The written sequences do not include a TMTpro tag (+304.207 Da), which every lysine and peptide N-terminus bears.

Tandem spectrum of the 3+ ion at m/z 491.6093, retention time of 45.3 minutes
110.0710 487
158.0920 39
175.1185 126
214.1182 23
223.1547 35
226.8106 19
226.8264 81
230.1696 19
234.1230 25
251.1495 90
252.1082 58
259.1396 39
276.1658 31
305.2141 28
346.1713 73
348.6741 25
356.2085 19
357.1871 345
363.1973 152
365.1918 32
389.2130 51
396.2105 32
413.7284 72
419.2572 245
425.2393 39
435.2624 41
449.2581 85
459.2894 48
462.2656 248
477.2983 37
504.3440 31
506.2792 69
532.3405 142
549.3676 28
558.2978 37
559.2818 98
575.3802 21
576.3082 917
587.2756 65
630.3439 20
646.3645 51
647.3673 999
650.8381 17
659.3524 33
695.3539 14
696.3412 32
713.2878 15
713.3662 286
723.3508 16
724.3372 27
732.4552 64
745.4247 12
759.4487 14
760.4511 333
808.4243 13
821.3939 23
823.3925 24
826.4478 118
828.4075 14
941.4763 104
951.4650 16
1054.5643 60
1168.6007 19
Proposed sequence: NLDLHNVSTR (firm)
Modifications: only the fixed ones
Elemental formula: C56[13C]7H106N18[15N]2O20
Theoretical neutral mass: 1471.8068 Da
Share of listed intensity explained: 87%
Bonds covered: 9 of 9
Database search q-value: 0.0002
Precursor neutral mass: 1471.806 Da
Order not fixed by the main ion series: none
Peak assignments: 647.3673 (b3); 576.3082 (y5); 110.0710 (imm(H)); 357.1871 (y6^2); 760.4511 (b4); 713.3662 (y6); 462.2656 (y4); 419.2572 (b1); 363.1973 (y3); 532.3405 (b2); 175.1185 (y1); 826.4478 (y7); 941.4763 (y8); 559.2818 (y5-NH3); 251.1495 (LH internal); 449.2581 (b5^2); 346.1713 (y3-NH3); 413.7284 (y7^2); 506.2792 (b6^2); 732.4552 (a4); 1054.5643 (y9); 252.1082 (HN internal); 158.0920 (y1-NH3); 259.1396 (y2-NH3); 558.2978 (y5-H2O); 223.1547 (LH-CO internal); 696.3412 (y6-NH3); 365.1918 (LHN internal); 504.3440 (a2); 276.1658 (y2); 305.2141 (intact tag); 348.6741 (y6-NH3^2); 214.1182 (NV internal); 630.3439 (b3-NH3); 695.3539 (y6-H2O)

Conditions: The proteins underwent trypsin digestion. Tandem mass spectra were obtained on Orbitrap Fusion Lumos.